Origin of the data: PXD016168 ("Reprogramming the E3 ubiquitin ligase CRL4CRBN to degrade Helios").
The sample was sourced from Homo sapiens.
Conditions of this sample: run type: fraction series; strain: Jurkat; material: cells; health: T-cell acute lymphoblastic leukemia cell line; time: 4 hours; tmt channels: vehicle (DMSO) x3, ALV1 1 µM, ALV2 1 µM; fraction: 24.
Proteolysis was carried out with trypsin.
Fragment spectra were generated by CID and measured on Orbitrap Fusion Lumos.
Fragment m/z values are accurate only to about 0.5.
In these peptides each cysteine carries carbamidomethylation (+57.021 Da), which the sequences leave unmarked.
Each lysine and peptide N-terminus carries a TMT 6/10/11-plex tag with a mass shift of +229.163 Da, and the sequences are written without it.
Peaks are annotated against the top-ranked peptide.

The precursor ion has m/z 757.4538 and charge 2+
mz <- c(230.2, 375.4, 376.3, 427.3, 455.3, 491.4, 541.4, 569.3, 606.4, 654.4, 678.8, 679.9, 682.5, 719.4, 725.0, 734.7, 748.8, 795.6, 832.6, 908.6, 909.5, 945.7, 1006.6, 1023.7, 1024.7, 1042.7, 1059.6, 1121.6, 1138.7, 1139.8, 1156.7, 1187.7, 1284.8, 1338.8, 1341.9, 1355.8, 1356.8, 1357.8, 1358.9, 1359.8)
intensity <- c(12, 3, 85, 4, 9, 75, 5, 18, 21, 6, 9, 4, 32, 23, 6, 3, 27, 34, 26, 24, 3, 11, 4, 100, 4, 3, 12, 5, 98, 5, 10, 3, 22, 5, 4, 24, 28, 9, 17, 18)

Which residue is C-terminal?
The residue is lysine (K).

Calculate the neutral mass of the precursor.
Computed: 1512.893 Da. Method: (m/z − 1.00728) × 2.

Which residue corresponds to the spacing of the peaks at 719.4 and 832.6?
The residue mass of leucine or isoleucine (L/I) is 113.1, which matches the gap of 113.2.

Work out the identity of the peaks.
mz,ion
376.3,y1 +K
491.4,y2 +D
606.4,y3 +D
719.4,y4 +I
832.6,y5 +L
945.7,y6 +L
1059.6,y7 +N
1187.7,y8 +Q
455.3,b2 +PQ
569.3,b3 +N
682.5,b4 +L
795.6,b5 +L
908.6,b6 +I
1023.7,b7 +D
1138.7,b8 +D
1042.7,y7-17
1006.6,b7-17
1121.6,b8-17
427.3,a2
541.4,a3
654.4,a4
748.8,precursor-18(2+)
909.5,b6 iso1
1024.7,b7 iso1
1139.8,b8 iso1

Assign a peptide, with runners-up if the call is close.
PQNLLIDDK (0.99)

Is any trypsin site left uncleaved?
It has none.

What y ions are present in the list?
y1, y2, y3, y4, y5, y6, y7 and y8.